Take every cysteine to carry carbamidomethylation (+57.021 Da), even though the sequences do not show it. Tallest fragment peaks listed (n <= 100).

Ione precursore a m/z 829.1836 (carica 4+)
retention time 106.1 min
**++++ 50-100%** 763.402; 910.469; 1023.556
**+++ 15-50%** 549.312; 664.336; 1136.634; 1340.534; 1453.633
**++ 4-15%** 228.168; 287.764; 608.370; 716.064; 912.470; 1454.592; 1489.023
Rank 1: VALTGLAIAEYFRDEEGQDVLLFVDNIFR
Certainty: 60%
Fragment assignments: {"549.312": "y4+", "608.370": "b7-H2O+", "664.336": "y5+", "763.402": "y6+", "910.469": "y7+", "1023.556": "y8+", "1136.634": "y9+"}

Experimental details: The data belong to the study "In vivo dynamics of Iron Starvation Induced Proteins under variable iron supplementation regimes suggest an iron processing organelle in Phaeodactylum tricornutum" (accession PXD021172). The specimen is from Phaeodactylum tricornutum. Recorded for this sample: material: cells. The enzyme used for digestion was trypsin. Measurements were performed with Q Exactive Plus as the instrument.